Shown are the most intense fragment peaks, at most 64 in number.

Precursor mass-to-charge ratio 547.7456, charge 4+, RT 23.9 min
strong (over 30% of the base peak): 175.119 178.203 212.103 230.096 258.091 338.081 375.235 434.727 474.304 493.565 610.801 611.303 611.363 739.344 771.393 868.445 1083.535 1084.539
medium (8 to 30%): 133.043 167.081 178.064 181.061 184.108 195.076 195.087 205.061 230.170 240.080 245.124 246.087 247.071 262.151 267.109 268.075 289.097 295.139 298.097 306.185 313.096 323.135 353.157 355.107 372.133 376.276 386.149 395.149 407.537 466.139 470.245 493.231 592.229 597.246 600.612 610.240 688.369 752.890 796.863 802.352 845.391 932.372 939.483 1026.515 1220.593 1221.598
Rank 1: NPC[Carbamidomethyl]QPNPC[Carbamidomethyl]HGSAPC[Carbamidomethyl]HVLSR (0.99)
Molecular formula: C88H138N32O28S3
Calculated mass: 2186.9520 Da
Explained intensity: 70%
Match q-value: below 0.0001
Protein match: Agrin (Agrn, A2ASQ1)
Protein positions: 1472-1490
Annotation:
* 175.119 = y1
* 262.151 = y2
* 375.235 = y3
* 474.304 = y4
* 611.363 = y5
* 306.185 = y5^2+
* 771.393 = y6
* 868.445 = y7
* 434.727 = y7^2+
* 939.483 = y8
* 470.245 = y8^2+
* 1026.515 = y9
* 1083.535 = y10
* 1220.593 = y11
* 610.801 = y11^2+
* 407.537 = y11^3+
* 739.344 = y13^2+
* 493.231 = y13^3+
* 212.103 = b2
* 372.133 = b3
* 597.246 = b5
* 245.124 = y2-NH3
* 195.076 = b2-NH3
* 355.107 = b3-NH3
* 184.108 = a2
* 195.087 = HG internal
* 230.096 = PC[Carbamidomethyl]-CO internal
* 258.091 = PC[Carbamidomethyl] internal
* 289.097 = C[Carbamidomethyl]Q internal
* 298.097 = C[Carbamidomethyl]H internal
* 353.157 = HGSA internal
* 386.149 = PC[Carbamidomethyl]Q internal
* 395.149 = PC[Carbamidomethyl]H internal
* 610.240 = PC[Carbamidomethyl]HGSA internal
* 133.043 = Imm-C(cam)
* 611.303 = y11^2+ M+1
* 1084.539 = y10 M+1
* 1221.598 = y11 M+1

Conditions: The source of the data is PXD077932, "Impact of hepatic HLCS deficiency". The sample was sourced from Mus musculus. Experimental condition: run type: fraction series; material: liver; genotype: Hlcs floxed; time: 24 h fasted; tmt mix: eGFP-injected control and iCre-injected Hlcs liver knockout; fraction: 14. Digested with trypsin. Fragmentation was carried out by HCD, with Orbitrap Fusion Lumos as the instrument.